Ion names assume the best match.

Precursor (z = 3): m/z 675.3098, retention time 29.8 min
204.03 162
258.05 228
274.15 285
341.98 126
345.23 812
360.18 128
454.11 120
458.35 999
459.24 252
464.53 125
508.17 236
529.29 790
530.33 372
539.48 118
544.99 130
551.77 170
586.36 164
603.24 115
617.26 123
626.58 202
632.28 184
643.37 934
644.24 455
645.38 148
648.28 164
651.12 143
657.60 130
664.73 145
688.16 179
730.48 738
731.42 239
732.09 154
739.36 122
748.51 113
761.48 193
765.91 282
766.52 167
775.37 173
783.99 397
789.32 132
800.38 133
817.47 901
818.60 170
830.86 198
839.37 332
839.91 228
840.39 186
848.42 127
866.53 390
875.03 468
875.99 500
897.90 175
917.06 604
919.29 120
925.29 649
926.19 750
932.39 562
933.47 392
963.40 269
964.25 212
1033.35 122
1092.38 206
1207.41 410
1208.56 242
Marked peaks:
mz,ion
274.15,y2 +VR
345.23,y3 +A
458.35,y4 +L
529.29,y5 +A
643.37,y6 +N
730.48,y7 +S
817.47,y8 +S
932.39,y9 +D
839.37,y15^2
875.03,y16^2 +A
761.48,b7
848.42,b8 +S
963.40,b9 +D
1092.38,b10 +E
1207.41,b11 +D
748.51,b14^2 +SSN
783.99,b15^2 +A
875.99,b17^2 +LA
800.38,y8-NH3
258.05,b3-H2O
739.36,b14-H2O^2
632.28,b6 or y12^2
925.29,y17^2 or b18^2
459.24,y4+i
530.33,y5+i
644.24,y6+i
731.42,y7+i
818.60,y8+i
933.47,y9+i
964.25,b9+i
1208.56,b11+i
Assignment: SSTAERESDEDSSNALAVR [0.99]
Calculated mass: 2022.9090 Da
Intensity explained: 66%
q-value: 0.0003
Precursor neutral mass: 2022.908 Da

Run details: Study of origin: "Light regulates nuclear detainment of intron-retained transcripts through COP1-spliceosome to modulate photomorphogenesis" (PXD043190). Taxon: Arabidopsis thaliana. Conditions of this sample: genotype: DCS5 overexpression (YFP tag); treatment: immunoprecipitation bait DCS5 (YFP tag). Protease used: trypsin. Spectra from Orbitrap Fusion, fragmentation method HCD. Fragment tolerance: 0.5 m/z.